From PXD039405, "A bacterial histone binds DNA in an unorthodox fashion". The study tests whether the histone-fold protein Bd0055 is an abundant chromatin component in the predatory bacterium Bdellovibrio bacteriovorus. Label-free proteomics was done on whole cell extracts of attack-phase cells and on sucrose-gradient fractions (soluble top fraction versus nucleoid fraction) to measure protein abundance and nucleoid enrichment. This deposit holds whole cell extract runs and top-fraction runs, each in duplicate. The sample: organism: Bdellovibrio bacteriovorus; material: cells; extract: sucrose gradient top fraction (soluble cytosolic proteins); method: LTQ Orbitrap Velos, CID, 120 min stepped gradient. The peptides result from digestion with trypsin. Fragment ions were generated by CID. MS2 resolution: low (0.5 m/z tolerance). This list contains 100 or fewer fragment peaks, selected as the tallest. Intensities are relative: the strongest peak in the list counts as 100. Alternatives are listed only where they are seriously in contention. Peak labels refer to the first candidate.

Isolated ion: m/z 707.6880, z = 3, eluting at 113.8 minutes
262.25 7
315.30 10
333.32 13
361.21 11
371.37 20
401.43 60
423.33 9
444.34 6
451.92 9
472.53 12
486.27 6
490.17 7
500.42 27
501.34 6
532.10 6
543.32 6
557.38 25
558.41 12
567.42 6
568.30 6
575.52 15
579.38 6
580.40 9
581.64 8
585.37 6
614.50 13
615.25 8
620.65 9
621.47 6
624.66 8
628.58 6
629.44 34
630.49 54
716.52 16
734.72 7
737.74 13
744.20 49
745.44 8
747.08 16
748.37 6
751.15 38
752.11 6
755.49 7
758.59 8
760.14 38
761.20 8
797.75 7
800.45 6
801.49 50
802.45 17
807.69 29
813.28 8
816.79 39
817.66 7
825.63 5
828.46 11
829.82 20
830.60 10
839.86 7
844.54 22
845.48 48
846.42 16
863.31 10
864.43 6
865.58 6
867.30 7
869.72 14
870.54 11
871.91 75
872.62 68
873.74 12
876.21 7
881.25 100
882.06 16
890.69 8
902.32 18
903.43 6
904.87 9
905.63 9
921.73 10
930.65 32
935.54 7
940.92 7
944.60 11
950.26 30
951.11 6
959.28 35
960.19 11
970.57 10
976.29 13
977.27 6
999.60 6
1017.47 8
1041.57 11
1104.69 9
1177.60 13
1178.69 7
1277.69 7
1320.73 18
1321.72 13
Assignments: y3 at 371.37, y4 at 500.42, y5 at 557.38, y7 at 801.49, y7^2+ at 401.43, y8^2+ at 451.92, y9 at 1017.47, y11 at 1277.69, y13^2+ at 760.14, y14^2+ at 816.79, y15^2+ at 881.25, y16^2+ at 930.65, y17^2+ at 959.28, b3 at 262.25, b4 at 361.21, b5 at 490.17, b7 at 716.52, b8 at 844.54, b10 at 1104.69, b12 at 1320.73, b16^2+ at 876.21, y11-18^2+ at 630.49, y16-18^2+ at 921.73, b6-18 at 585.37, y4 isotope at 501.34, y5 isotope at 558.41, y7 isotope at 802.45, b12 isotope at 1321.72
Peptide call: GFGVELLKPYDTPM[Oxidation]GEPVR (90%)
Elemental formula: C96H149N23O29S | Error: -9.0 ppm | Protein match: Putative solute-binding periplasmic protein of ABC transport (ssuA, Q6MJM3) | Location: 212-230 | Stretches of unproven order: G1-F2, P9-Y10, P13-M14, P17-R19